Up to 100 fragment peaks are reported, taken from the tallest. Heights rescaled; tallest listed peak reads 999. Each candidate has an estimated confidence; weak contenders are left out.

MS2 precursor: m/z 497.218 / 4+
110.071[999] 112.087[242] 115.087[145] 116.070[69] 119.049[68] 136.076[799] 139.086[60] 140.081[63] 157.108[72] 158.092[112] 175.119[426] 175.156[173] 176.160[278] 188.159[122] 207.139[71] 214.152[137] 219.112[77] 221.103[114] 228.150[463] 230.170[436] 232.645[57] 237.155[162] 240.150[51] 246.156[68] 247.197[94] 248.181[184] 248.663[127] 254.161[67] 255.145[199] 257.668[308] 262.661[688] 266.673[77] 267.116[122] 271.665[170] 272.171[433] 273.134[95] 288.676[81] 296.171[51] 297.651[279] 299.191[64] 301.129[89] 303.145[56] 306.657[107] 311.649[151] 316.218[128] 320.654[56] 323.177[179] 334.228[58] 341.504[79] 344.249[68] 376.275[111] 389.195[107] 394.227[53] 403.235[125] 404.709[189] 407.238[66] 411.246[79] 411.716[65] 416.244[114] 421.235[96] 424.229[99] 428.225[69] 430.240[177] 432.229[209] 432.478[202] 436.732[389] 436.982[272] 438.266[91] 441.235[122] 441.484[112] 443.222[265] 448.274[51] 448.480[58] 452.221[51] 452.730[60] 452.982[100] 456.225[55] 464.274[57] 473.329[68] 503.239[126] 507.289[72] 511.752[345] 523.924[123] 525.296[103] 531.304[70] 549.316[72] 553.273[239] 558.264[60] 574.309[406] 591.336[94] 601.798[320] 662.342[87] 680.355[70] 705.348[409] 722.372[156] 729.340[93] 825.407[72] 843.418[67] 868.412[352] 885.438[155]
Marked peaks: Imm-H = 110.07, Imm-R-NH3 = 112.09, Imm-Y = 136.08, y1-H2O = 157.11, y1-NH3 = 158.09, y1 = 175.12, b2-H3PO4++ = 228.15, cleaved tag = 230.17, y2-H2O = 254.16, y2-NH3 = 255.15, y2 = 272.17, y4++ = 296.17, b3-H3PO4++ = 311.65, y7+++ = 341.50, y3-NH3 = 411.25, y6++ = 443.22, y7-NH3++ = 503.24, y7++ = 511.75, b2 = 553.27, y4-NH3 = 574.31, y4 = 591.34, y5-NH3 = 705.35, y5 = 722.37, y6-NH3 = 868.41, y6 = 885.44
Best hit: (+229.16)-S(+79.97)RS(+79.97)PM(+15.99)HYMYRPR
Probability correct: 99%
Lower-ranked matches: none found
Elemental formula: C76[13C]4H127N24[15N]O26P2S2 | Monoisotopic mass: 1984.8405 Da | Intensity explained: 44% | Cleavages seen: 7 of 11 | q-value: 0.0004 | Taxon: Homo sapiens | Observed mass: 1984.843 Da | Order not shown by the fragments: S1-R2, S3-M5, Y9-R10

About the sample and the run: Source species: Homo sapiens. Cells treated with JPH203 for 1 day; proteins digested, TMT-labelled, phosphopeptides enriched by immobilized metal affinity chromatography (IMAC) or whole proteome analysed; fractionated; LC-MS/MS on Q Exactive with MS2-based TMT quantitation. Experimental condition: strain: KKU-213; material: biliary tract cancer cells; extract: IMAC phosphopeptide enrichment. Enzymatic digestion was performed using trypsin. The mass spectrometer used for acquisition was Q Exactive.